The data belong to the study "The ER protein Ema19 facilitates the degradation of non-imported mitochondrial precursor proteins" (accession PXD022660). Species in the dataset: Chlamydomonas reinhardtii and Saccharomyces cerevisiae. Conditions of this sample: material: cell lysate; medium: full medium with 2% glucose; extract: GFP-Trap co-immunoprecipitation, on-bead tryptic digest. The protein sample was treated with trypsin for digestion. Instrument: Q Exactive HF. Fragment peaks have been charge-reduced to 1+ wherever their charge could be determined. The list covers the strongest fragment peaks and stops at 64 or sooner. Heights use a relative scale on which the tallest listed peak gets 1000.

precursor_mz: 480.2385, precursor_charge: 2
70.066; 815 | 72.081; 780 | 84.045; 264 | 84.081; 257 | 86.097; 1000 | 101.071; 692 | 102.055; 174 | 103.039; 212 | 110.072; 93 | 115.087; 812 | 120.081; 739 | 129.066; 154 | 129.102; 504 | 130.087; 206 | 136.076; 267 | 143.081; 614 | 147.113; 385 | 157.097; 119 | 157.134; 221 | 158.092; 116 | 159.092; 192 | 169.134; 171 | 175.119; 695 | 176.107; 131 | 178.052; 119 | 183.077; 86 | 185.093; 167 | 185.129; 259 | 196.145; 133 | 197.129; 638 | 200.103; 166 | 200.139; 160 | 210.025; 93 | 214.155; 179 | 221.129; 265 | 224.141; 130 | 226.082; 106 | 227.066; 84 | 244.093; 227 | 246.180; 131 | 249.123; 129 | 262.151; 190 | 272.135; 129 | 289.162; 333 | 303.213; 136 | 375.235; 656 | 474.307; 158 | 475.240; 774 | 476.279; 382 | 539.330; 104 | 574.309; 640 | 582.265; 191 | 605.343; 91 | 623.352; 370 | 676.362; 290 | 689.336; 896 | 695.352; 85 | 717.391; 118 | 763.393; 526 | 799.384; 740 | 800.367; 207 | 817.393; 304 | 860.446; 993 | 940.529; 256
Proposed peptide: AAQDVWNR (99%)
Chemical formula: C41H62N14O13; Calculated monoisotopic mass: 958.4621 Da; Mass error: +0.4 ppm; Intensity explained: 39%; Bond coverage: 6 of 7; Precursor neutral mass: 958.462 Da; Order not shown by the fragments: none
Identified fragments:
72.081 Imm-V
84.045 Imm-Q-NH3
101.071 Imm-Q
115.087 a2
143.081 b2
158.092 y1-NH3
159.092 Imm-W
175.119 y1
272.135 y2-NH3
289.162 y2
475.240 y3
574.309 y4
689.336 y5
799.384 y6-H2O
800.367 y6-NH3
817.393 y6